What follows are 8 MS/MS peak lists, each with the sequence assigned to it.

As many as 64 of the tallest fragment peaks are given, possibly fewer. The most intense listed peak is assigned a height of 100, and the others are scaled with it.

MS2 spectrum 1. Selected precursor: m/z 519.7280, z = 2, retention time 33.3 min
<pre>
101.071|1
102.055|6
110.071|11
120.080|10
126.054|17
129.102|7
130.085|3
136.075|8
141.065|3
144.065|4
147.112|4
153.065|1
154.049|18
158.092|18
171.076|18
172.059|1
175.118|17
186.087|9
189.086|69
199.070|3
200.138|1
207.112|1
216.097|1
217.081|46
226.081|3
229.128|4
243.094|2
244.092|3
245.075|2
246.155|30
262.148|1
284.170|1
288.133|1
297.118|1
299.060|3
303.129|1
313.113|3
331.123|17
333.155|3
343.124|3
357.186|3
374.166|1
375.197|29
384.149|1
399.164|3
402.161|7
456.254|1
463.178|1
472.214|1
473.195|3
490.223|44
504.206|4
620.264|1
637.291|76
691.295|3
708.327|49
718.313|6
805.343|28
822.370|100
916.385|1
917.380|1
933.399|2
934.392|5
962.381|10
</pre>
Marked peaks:
102.06: immonium E
120.08: immonium F
158.09: y(1)-NH3
175.12: y(1)
186.09: int. NA
189.09: a(2)
199.07: b(2)-H2O
216.10: int. EN-CO
217.08: b(2)
226.08: int. EN-H2O
229.13: y(2)-NH3
244.09: int. EN
245.08: int. DE
246.16: y(2)
303.13: a(3)
313.11: b(3)-H2O
331.12: b(3)
333.16: int. NAF
357.19: y(3)-H2O
374.17: a(4)
375.20: y(3)
384.15: b(4)-H2O
402.16: b(4)
463.18: int. AFDE
472.21: y(4)-H2O
473.20: y(4)-NH3
490.22: y(4)
620.26: y(5)-NH3
637.29: y(5)
691.30: y(6)-NH3
708.33: y(6)
805.34: y(7)-NH3
822.37: y(7)
933.40: y(8)-H2O
934.39: y(8)-NH3
Top hit: SENAFDEAR
Estimated probability: 99%

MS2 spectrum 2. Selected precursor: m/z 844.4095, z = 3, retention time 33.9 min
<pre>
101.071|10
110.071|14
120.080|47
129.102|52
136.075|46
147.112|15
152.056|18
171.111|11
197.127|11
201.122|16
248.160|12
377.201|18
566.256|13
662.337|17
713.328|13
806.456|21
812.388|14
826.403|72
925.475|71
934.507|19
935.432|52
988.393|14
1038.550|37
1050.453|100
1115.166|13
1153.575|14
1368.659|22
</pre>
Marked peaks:
110.07: immonium H
120.08: immonium F
129.10: y(1)-H2O
147.11: y(1)
171.11: b(2)
248.16: y(2)
377.20: y(3)
566.26: b(5)
662.34: y(6)
713.33: b(6)
826.40: b(7)
925.48: b(8)
935.43: y(9)
1038.55: b(9)
1050.45: y(10)
1153.58: b(10)
1368.66: b(13)
Top hit: LGEHEFIVIDTGGIDGSEEGVETK
Estimated probability: 99%

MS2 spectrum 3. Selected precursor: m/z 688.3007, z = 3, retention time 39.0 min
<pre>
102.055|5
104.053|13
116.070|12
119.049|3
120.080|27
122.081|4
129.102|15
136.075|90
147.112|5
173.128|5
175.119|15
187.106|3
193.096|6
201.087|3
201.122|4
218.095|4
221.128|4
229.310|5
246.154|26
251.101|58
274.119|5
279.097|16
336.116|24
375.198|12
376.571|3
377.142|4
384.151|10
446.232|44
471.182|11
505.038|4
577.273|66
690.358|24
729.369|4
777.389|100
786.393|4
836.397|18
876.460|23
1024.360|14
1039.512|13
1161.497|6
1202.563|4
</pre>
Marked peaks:
102.06: immonium E
104.05: immonium M
136.08: immonium Y
173.13: int. SL-CO
175.12: y(1)
187.11: int. VS
201.09: int. AE
201.12: int. SL
246.15: y(2)
251.10: a(2)
279.10: b(2)
336.12: b(3)
375.20: y(3)
384.15: int. YGY
446.23: y(4)
471.18: int. SGYY
577.27: y(5)
690.36: y(6)
777.39: y(7)
876.46: y(8)
1024.36: b(9)
1039.51: y(9)
1202.56: y(10)
Top hit: DYGYMSSGYYVSLMAEAR
Estimated probability: 99%

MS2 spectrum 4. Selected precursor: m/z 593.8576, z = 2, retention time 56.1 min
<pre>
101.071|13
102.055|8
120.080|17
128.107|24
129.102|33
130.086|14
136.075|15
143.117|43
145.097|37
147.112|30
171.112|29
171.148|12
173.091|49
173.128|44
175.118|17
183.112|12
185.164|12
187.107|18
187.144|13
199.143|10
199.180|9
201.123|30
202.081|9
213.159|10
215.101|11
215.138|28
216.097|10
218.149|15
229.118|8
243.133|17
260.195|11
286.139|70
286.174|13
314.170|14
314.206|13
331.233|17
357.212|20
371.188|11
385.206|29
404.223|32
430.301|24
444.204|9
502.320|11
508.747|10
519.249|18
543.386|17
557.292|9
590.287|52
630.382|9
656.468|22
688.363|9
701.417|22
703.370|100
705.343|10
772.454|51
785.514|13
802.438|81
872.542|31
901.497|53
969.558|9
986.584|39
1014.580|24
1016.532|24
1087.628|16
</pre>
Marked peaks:
102.06: immonium E
129.10: y(1)-H2O
130.09: y(1)-NH3
147.11: y(1)
173.13: a(2)
183.11: b(2)-H2O
201.12: b(2)
218.15: y(2)
314.21: y(3)-NH3
331.23: y(3)
430.30: y(4)
444.20: int. NSEL
543.39: y(5)
656.47: y(6)
785.51: y(7)
872.54: y(8)
969.56: b(9)
986.58: y(9)
1087.63: y(10)
Top hit: VTNSELIVLAK
Estimated probability: 99%

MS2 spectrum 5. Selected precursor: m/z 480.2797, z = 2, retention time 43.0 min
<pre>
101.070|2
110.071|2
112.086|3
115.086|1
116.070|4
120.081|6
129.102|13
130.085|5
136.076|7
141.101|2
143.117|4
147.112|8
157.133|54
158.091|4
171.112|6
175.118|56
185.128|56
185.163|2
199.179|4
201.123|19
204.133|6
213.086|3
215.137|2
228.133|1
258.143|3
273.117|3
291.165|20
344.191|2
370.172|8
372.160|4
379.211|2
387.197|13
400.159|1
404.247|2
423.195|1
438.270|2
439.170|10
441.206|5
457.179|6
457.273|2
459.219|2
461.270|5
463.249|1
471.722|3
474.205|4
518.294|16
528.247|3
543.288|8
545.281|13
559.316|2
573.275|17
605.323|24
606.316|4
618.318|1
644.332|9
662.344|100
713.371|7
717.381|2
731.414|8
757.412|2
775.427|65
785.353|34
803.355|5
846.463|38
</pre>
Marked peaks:
129.10: y(1)-H2O
130.09: y(1)-NH3
143.12: int. IG-CO
147.11: y(1)
157.13: a(2)
171.11: int. IG
185.13: b(2)
201.12: int. LS
204.13: y(2)
228.13: int. GGL
258.14: int. IGS
291.17: y(3)
379.21: y(9)-H2O²⁺
404.25: y(4)
461.27: y(5)
518.29: y(6)
605.32: y(7)
644.33: y(8)-H2O
662.34: y(8)
757.41: y(9)-H2O
775.43: y(9)
846.46: y(10)
Top hit: IAIGSGGLSGK
Estimated probability: 99%

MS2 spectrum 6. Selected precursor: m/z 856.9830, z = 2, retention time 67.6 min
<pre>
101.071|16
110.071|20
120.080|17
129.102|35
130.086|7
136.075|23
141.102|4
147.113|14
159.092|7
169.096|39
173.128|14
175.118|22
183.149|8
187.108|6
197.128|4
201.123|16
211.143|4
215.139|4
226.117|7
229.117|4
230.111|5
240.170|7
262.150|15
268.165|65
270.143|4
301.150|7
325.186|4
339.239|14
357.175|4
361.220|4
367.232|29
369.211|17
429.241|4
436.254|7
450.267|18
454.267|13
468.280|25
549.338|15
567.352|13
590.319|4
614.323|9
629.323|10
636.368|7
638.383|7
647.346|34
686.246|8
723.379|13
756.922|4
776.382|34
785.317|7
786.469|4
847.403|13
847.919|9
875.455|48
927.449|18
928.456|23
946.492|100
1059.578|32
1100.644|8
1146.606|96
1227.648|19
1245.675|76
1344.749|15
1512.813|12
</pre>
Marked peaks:
101.07: immonium Q
141.10: int. PA-CO
169.10: int. PA
173.13: a(2)
175.12: y(1)
187.11: int. VS
201.12: b(2)
229.12: int. VE
230.11: int. TQ
262.15: y(2)
268.17: int. PAV
270.14: int. TPA
357.18: int. AVEG
361.22: y(3)
367.23: int. PAVV
369.21: b(4)
450.27: b(5)-H2O
454.27: int. PAVVS
468.28: b(5)
549.34: b(6)-H2O
567.35: b(6)
590.32: y(5)
636.37: b(7)-H2O
647.35: y(6)
756.92: y(15)²⁺
776.38: y(7)
875.46: y(8)
946.49: y(9)
1059.58: y(10)
1146.61: y(11)
1227.65: y(12)-H2O
1245.68: y(12)
1344.75: y(13)
1512.81: y(15)
Top hit: VTPAVVSIAVEGTQVSR
Estimated probability: 99%

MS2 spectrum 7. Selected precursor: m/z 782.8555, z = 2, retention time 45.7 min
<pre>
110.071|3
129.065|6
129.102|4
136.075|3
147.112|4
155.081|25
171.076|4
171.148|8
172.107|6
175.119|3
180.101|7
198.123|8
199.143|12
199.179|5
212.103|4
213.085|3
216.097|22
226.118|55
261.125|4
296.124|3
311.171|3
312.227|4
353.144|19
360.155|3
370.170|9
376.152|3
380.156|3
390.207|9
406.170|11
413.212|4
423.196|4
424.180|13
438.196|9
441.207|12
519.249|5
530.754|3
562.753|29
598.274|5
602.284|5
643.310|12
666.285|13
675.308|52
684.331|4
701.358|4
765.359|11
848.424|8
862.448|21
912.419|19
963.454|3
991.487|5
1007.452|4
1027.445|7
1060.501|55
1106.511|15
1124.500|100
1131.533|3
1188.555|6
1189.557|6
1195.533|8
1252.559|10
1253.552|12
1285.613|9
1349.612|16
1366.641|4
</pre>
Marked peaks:
129.07: int. GA
155.08: int. PG
175.12: y(1)
212.10: int. NP
213.09: int. PD
216.10: b(2)
226.12: int. PGA
296.12: b(3)-NH3
353.14: b(4)-NH3
360.16: int. PDF
370.17: b(4)
376.15: int. VM(ox)E
390.21: y(4)
413.21: a(5)
423.20: b(5)-H2O
424.18: b(5)-NH3
438.20: int. PGAPD
441.21: b(5)
519.25: y(5)
530.75: y(10)-CH4SO²⁺
562.75: y(10)²⁺
598.27: y(11)²⁺
602.28: y(6)-CH4SO
643.31: y(13)-CH4SO²⁺
666.29: y(6)
675.31: y(13)²⁺
701.36: y(7)-CH4SO
765.36: y(7)
848.42: y(8)-CH4SO
912.42: y(8)
963.45: y(9)-CH4SO
1027.45: y(9)
1060.50: y(10)-CH4SO
1124.50: y(10)
1131.53: y(11)-CH4SO
1188.56: y(12)-CH4SO
1189.56: y(12)-CH4SO M+1
1195.53: y(11)
1252.56: y(12)
1253.55: y(12) M+1
1285.61: y(13)-CH4SO
1349.61: y(13)
Top hit: TNPGAPDFVM(ox)EGTGR
Estimated probability: 99%

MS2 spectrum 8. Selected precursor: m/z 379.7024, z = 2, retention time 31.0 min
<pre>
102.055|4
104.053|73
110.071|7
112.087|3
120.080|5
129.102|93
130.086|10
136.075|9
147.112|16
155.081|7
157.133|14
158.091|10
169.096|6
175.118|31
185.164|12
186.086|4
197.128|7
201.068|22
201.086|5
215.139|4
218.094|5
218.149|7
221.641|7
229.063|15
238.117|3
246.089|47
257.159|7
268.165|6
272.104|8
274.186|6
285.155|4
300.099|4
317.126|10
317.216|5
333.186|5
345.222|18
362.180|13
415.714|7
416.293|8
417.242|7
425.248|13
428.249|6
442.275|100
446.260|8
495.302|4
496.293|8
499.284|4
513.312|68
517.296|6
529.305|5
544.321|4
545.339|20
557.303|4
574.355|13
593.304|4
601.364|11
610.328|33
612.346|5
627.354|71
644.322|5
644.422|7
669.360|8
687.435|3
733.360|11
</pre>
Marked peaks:
104.05: immonium M
112.09: immonium R-NH3
158.09: y(1)-NH3
169.10: int. AP
175.12: y(1)
186.09: int. NA
218.09: a(2)
221.64: y(4)²⁺
229.06: b(2)-NH3
246.09: b(2)
257.16: y(5)²⁺
268.17: int. PAV
274.19: y(2)
300.10: b(3)-NH3
317.13: b(3)
345.22: y(3)
425.25: y(4)-NH3
442.28: y(4)
513.31: y(5)
610.33: y(6)-NH3
627.35: y(6)
Top hit: MNAPAVR
Estimated probability: 99%

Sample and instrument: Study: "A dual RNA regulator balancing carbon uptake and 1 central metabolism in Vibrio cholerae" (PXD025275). The sample was taken from Vibrio cholerae O1 biovar El Tor str. N16961. The sample: material: cell lysate immunoprecipitate; genotype: wild type with SPA-tagged vcdP over-expression plasmid; treatment: anti-FLAG pull-down; medium: LB; time: mid-log phase. The sample was digested using trypsin. Measured on Q Exactive Plus (HCD).